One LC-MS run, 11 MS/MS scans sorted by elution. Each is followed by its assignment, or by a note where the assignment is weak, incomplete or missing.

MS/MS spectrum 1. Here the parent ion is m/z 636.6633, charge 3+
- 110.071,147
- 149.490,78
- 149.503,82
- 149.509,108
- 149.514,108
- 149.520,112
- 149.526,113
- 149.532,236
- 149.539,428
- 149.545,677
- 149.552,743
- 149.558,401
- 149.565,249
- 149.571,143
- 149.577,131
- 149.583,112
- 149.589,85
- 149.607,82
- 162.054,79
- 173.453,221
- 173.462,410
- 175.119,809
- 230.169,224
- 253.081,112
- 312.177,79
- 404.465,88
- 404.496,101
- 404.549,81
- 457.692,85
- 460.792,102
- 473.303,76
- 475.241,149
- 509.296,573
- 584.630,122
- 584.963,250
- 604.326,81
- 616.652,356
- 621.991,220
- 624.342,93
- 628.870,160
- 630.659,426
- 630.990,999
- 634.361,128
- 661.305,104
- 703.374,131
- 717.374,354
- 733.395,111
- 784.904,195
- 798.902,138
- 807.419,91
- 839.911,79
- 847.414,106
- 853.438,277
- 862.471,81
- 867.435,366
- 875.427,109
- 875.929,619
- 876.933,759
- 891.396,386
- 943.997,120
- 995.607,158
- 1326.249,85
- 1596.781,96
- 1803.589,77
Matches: {"[+229.1629]-HK[+229.1629]VGDTEGEYHR and a sodium ion in place of a proton (+21.982 Da), position not fixed by the fragments": "40%"}
Ion assignments: y1+ = 175.119; y2+ = 312.177; y3+ = 475.241; y5+ = 661.305; y7+ = 891.396; b5++ = 509.296; b7++ = 624.342; b9++ = 717.374; b10++ = 798.902; b11++ = 867.435; precursor-H2O+++ = 630.659; precursor-NH3+++ = 630.990; immonium H = 110.071; whole tag = 230.169

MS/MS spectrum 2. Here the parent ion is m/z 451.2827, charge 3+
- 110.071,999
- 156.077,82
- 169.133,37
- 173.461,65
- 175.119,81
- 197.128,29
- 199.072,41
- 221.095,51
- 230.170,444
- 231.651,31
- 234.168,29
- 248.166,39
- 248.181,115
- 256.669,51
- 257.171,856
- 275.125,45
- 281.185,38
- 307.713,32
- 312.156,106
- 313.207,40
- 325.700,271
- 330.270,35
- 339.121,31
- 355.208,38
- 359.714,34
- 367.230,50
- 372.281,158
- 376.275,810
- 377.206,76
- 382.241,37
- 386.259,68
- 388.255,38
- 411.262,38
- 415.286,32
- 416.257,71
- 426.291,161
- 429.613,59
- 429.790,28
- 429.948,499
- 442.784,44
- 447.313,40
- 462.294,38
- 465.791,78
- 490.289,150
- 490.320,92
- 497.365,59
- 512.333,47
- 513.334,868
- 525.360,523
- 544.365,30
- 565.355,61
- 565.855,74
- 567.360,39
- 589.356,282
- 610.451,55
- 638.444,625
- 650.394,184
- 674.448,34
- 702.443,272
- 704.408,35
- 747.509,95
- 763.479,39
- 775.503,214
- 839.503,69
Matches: {"[+229.1629]-M[+15.9949]IVIHHK[+229.1629]": "99%"}
Calculated monoisotopic mass: 1350.8212 Da
Termini: one end was not made by the enzyme
Ion assignments: y1+ = 376.275; y2+ = 513.334; y2++ = 257.171; y3+ = 650.394; y3++ = 325.700; y4+ = 763.479; y4++ = 382.241; b1+ = 377.206; b2+ = 490.289; b3+ = 589.356; b4+ = 702.443; b5+ = 839.503; b2-CH4SO+ = 426.291; b3-CH4SO+ = 525.360; b4-CH4SO+ = 638.444; b5-CH4SO+ = 775.503; a2+ = 462.294; a4+ = 674.448; precursor-CH4SO+++ = 429.948; internal-HH = 275.125; immonium H = 110.071; whole tag = 230.170

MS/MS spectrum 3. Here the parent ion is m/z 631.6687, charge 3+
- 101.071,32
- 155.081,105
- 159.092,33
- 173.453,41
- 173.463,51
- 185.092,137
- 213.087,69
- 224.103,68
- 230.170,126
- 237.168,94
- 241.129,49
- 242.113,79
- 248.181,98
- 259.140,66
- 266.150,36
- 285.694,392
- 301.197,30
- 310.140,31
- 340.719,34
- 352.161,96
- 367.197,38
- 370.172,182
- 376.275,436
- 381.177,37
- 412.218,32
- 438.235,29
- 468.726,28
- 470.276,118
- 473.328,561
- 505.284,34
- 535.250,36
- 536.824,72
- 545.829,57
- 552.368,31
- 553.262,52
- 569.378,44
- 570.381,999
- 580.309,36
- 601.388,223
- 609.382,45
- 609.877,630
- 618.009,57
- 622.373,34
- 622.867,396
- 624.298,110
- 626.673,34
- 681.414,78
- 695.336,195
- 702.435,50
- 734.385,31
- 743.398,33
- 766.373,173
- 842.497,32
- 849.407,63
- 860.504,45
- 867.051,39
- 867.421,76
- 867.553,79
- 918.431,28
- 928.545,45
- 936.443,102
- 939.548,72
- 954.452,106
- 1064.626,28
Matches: {"DPPATAAAATSPGSQPPK[+229.1629]": "99%"}
Calculated monoisotopic mass: 1891.9842 Da
Ion assignments: y1+ = 376.275; y2+ = 473.328; y2++ = 237.168; y3+ = 570.381; y3++ = 285.694; y6+ = 842.497; y7+ = 939.548; y7++ = 470.276; b2+ = 213.087; b3+ = 310.140; b4+ = 381.177; b6+ = 553.262; b7+ = 624.298; b8+ = 695.336; b9+ = 766.373; b10+ = 867.421; b11+ = 954.452; y3-H2O+ = 552.368; y4-NH3+ = 681.414; y8-NH3++ = 505.284; b6-H2O+ = 535.250; b10-H2O+ = 849.407; b11-H2O+ = 936.443; a2+ = 185.092; internal-PG = 155.081; internal-SPG-H2O = 224.103; internal-SPG = 242.113; internal-PPA = 266.150; internal-PPAT = 367.197; internal-PGSQ = 370.172; internal-PATAA = 412.218; internal-PPATA = 438.235; immonium Q = 101.071; whole tag = 230.170

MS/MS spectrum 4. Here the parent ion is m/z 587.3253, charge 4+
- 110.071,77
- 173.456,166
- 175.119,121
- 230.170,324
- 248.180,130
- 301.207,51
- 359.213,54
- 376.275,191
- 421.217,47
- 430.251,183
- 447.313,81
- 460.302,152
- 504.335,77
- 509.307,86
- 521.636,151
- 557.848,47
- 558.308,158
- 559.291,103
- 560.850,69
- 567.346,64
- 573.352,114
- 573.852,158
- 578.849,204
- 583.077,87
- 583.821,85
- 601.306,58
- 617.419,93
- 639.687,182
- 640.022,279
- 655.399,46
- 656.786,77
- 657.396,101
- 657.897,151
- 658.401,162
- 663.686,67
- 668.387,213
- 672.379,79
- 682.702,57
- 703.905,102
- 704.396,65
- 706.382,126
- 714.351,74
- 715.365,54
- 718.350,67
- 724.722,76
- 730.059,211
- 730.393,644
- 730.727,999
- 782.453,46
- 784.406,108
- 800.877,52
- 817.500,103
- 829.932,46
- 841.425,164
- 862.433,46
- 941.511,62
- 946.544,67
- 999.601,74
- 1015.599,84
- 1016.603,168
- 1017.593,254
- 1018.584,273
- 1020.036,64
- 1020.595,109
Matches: {"[+229.1629]-AEAGPEGVAPAPEGEK[+229.1629]K[+229.1629] + a sodium ion in place of a proton (+21.982 Da) (site open)": "90%"}
Ion assignments: y1+ = 376.275; y4++ = 460.302; y8++ = 668.387; y9++ = 703.905; y11+++ = 521.636; y15+++ = 639.687; y16+++ = 682.702; b1+ = 301.207; b2+ = 430.251; b4+ = 558.308; b6+ = 784.406; b7+ = 841.425; precursor-NH3++++ = 583.077; whole tag = 230.170; y15+++ 13C = 640.022

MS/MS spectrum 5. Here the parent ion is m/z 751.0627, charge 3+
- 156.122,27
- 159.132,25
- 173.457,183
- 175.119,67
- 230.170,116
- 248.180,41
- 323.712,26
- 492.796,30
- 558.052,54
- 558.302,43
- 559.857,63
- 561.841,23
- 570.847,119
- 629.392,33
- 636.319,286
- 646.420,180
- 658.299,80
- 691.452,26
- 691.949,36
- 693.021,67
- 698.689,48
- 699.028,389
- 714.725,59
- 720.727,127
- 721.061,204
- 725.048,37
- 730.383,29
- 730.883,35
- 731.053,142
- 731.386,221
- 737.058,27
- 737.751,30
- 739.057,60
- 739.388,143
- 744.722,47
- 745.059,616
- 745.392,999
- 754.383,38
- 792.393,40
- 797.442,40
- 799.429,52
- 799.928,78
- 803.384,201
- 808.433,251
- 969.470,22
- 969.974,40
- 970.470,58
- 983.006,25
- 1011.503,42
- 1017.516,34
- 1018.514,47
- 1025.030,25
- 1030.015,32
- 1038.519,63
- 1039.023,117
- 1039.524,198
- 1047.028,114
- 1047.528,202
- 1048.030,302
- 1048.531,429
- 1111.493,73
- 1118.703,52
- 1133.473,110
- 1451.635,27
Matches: {"[+229.1629]-GSFDISC[+57.0215]DK[+229.1629]DNK[+229.1629]R, carrying a sodium ion in place of a proton (+21.982 Da) at an undetermined site": "40%"}
Ion assignments: y1+ = 175.119; y3+ = 646.420; y3++ = 323.712; y5+ = 1118.703; y5++ = 559.857; y9++ = 808.433; b4+ = 636.319; b8+ = 1133.473; b10++ = 803.384; y3-NH3+ = 629.392; y9-H2O++ = 799.429; b5-H2O+ = 731.386; precursor-H2O+++ = 745.059; precursor-NH3+++ = 745.392; whole tag = 230.170; y9-H2O++ 13C = 799.928

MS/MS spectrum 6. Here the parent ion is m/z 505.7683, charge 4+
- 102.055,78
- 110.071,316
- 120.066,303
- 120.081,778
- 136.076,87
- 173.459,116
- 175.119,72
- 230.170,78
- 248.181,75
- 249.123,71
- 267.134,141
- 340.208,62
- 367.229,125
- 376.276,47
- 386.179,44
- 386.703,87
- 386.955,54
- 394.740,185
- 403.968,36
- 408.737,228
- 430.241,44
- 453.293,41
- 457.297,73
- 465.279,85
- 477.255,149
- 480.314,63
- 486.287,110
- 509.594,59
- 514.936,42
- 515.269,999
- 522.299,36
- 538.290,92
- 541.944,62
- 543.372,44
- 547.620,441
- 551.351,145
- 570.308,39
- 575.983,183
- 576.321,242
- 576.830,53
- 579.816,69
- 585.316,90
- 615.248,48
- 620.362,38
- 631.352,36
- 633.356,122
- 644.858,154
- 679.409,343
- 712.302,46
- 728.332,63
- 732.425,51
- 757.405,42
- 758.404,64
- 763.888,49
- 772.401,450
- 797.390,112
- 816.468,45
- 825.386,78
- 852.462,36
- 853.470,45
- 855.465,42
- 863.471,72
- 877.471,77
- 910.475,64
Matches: {"[+229.1629]-HLAQHLNN[+0.9840]DRNPLFT": "65%", "[+229.1629]-HLAQHLNNDRN[+0.9840]PLFT": "20%", "[+229.1629]-HLAQHLN[+0.9840]NDRNPLFT": "10%"}
The site of the modification is ambiguous.
Ion assignments for the first candidate: y1+ = 120.066; y2+ = 267.134; b1+ = 367.229; b2+ = 480.314; b3+ = 551.351; b4+ = 679.409; b4++ = 340.208; b5+ = 816.468; b5++ = 408.737; b6++ = 465.279; b7++ = 522.299; b8++ = 579.816; b10+++ = 477.255; b11++ = 772.401; b11+++ = 515.269; b12+++ = 547.620; b13++ = 877.471; b13+++ = 585.316; y1-H2O+ = 102.055; y2-H2O+ = 249.123; b11-NH3++ = 763.888; internal-DRN = 386.179; immonium H = 110.071; immonium F = 120.081; whole tag = 230.170

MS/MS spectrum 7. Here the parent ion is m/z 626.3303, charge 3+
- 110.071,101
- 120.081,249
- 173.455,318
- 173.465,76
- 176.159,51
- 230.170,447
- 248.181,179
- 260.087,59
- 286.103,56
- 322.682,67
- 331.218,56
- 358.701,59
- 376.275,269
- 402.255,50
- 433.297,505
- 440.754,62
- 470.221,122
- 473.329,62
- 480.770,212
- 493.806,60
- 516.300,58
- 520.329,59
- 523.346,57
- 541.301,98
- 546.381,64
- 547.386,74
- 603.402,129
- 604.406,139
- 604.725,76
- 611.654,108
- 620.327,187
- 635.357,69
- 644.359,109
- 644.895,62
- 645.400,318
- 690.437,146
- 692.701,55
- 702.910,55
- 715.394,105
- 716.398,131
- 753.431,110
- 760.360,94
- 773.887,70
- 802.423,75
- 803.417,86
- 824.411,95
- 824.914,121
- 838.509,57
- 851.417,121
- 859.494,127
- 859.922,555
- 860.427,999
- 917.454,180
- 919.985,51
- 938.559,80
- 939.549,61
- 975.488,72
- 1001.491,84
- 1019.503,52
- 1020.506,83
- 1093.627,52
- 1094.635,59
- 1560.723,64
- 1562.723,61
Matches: not identified

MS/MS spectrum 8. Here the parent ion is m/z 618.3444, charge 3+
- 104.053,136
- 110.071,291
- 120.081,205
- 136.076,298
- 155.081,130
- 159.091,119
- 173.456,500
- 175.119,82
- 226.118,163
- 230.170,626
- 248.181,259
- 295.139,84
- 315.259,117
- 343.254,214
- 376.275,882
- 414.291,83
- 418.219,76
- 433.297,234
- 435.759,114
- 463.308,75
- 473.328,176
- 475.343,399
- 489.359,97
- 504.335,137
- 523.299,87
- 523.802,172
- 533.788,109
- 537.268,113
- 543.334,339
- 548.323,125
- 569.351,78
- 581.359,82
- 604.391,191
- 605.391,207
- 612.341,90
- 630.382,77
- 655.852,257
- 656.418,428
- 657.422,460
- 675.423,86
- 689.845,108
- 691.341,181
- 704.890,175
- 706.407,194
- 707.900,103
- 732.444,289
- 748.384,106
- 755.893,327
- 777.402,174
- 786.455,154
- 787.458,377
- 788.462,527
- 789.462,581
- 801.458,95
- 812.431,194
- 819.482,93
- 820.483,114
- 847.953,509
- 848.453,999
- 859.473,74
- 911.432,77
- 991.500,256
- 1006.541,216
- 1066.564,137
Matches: no peptide assigned

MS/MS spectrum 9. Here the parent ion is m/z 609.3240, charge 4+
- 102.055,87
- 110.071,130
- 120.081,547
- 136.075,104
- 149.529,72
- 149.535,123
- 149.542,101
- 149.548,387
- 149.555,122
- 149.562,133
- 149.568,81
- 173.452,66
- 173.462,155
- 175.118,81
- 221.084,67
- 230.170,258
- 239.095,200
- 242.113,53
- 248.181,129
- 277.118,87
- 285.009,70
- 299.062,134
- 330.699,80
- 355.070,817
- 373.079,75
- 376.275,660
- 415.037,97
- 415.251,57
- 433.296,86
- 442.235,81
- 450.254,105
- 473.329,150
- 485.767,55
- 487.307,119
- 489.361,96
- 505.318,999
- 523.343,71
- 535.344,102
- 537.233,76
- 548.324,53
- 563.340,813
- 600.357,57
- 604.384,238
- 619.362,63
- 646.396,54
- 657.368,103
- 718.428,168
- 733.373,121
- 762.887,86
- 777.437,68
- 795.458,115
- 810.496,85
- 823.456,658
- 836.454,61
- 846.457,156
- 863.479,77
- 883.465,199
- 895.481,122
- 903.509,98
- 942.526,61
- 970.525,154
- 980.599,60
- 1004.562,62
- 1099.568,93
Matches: {"[+229.1629]-YGIPYFETSAATGQNVEK[+229.1629] selected as M+1": "99%"}
Calculated monoisotopic mass: 2432.2629 Da
Ion assignments: y1+ = 376.275; y2+ = 505.318; y3+ = 604.384; y4+ = 718.428; y6+ = 903.509; y7+ = 1004.562; b2+ = 450.254; b3+ = 563.340; b5+ = 823.456; b6+ = 970.525; b7+ = 1099.568; y2-H2O+ = 487.307; a3+ = 535.344; a5+ = 795.458; a6+ = 942.526; internal-FE = 277.118; internal-PYFE = 537.233; immonium E = 102.055; immonium F = 120.081; immonium Y = 136.075; whole tag = 230.170

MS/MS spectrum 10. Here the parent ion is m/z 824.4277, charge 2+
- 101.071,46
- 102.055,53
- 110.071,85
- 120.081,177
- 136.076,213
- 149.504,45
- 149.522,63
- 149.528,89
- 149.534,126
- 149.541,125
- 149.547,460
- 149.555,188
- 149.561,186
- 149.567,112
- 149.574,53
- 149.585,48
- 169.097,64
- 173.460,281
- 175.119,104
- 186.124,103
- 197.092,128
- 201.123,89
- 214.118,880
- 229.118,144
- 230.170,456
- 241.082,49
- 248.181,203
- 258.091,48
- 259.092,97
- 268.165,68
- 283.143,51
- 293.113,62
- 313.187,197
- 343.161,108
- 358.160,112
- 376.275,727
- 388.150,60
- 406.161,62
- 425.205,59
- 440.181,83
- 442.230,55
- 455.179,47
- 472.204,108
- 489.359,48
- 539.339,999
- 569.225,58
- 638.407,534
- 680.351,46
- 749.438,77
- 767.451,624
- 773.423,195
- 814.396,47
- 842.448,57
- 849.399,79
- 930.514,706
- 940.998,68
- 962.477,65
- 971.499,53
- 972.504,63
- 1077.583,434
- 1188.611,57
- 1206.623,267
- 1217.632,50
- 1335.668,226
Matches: {"VNVEEFYEVYK[+229.1629]": "99%"}
Calculated monoisotopic mass: 1646.8395 Da
Ion assignments: y1+ = 376.275; y2+ = 539.339; y3+ = 638.407; y4+ = 767.451; y5+ = 930.514; y6+ = 1077.583; y7+ = 1206.623; y8+ = 1335.668; b2+ = 214.118; b3+ = 313.187; b4+ = 442.230; y4-H2O+ = 749.438; y7-H2O+ = 1188.611; b2-NH3+ = 197.092; b4-NH3+ = 425.205; a2+ = 186.124; internal-VE-CO = 201.123; internal-VE = 229.118; internal-EE-H2O = 241.082; internal-EE = 259.092; internal-YE = 293.113; internal-NVE = 343.161; internal-VEE = 358.160; internal-EEF-H2O = 388.150; internal-EEF = 406.161; internal-EFY = 440.181; internal-NVEE = 472.204; internal-EEFY = 569.225; immonium E = 102.055; immonium F = 120.081; immonium Y = 136.076; whole tag = 230.170

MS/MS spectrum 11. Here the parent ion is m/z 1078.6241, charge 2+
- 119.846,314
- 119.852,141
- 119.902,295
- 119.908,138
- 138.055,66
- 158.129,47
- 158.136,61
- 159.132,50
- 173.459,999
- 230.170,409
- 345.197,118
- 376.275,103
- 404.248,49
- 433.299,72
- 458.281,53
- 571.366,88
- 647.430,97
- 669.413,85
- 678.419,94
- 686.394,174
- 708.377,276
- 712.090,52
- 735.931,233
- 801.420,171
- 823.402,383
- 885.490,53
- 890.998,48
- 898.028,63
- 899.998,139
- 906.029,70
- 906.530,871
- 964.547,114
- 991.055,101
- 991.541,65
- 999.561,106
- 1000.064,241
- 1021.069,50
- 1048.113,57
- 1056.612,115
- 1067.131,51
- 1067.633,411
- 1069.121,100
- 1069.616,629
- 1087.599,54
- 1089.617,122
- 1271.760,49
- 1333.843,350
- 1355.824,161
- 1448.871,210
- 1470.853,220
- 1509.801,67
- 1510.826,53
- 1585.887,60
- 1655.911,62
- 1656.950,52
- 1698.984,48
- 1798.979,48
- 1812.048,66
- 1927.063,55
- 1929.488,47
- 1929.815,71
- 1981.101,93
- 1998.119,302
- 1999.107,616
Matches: {"[+229.1629]-DLLDDLK[+229.1629]SELTGK[+229.1629] plus a sodium ion in place of a proton (+21.982 Da), site not determined": "90%"}
Ion assignments: y1+ = 376.275; y2+ = 433.299; y4+ = 647.430; y6+ = 885.490; y8+ = 1355.824; y8++ = 678.419; y9+ = 1470.853; y9++ = 735.931; y10+ = 1585.887; y11+ = 1698.984; y12+ = 1812.048; y12++ = 906.530; b1+ = 345.197; b2+ = 458.281; b3+ = 571.366; b4+ = 686.394; b5+ = 801.420; b7+ = 1271.760; b9+ = 1509.801; b12++ = 890.998; y8-H2O++ = 669.413; y12-NH3++ = 898.028; precursor-H2O++ = 1069.616; whole tag = 230.170

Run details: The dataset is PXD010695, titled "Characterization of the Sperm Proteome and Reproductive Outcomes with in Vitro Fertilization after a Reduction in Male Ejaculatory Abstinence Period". In terms of species, the sample is from Homo sapiens. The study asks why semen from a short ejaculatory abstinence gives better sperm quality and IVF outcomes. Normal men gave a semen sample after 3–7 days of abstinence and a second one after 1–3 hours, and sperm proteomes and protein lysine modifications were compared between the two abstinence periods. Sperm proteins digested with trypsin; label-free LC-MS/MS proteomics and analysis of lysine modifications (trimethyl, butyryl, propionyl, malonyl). Recorded for this sample: material: sperm from semen; clinical group: normal. Proteins were subjected to digestion with trypsin. Note that the data were acquired on Orbitrap Fusion with HCD fragmentation.